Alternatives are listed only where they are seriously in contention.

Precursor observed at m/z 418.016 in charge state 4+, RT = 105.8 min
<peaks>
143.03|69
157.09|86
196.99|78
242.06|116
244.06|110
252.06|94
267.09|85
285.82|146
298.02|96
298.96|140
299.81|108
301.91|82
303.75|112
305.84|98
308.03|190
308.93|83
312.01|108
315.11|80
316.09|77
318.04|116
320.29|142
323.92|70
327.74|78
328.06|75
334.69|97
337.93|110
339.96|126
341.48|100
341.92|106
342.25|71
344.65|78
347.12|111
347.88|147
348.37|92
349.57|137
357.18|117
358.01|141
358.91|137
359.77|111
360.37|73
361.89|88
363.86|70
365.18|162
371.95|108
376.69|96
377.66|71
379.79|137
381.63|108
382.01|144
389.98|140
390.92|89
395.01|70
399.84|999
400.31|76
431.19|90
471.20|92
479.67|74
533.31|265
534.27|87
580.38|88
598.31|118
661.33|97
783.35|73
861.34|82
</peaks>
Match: IKLDKIPSLKPAFAK - very high, 99%
PTMs: none
Chemical formula: C80H137N19O19
Matched intensity: 15%
Order taken from the database: I1-K2, L3-K5, S8-L9, P11-A12, F13-K15
Assignments:
y3: 365.18
y5: 533.31
y6: 661.33
y8: 861.34
y8^2: 431.19
y9^2: 479.67
b2: 242.06
b5: 598.31
b5-H2O: 580.38
y5 iso1: 534.27

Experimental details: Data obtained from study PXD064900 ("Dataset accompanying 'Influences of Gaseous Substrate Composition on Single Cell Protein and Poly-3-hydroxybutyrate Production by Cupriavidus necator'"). In terms of species, the sample is from Cupriavidus necator H16. Experimental condition: strain: H16 (ATCC 17699); material: cell pellet; medium: defined minimal medium DSM 55 modified. Proteolytic enzyme: trypsin. Source instrument: Orbitrap Fusion Lumos. Fragment masses are of low resolution, good to about 0.5 m/z.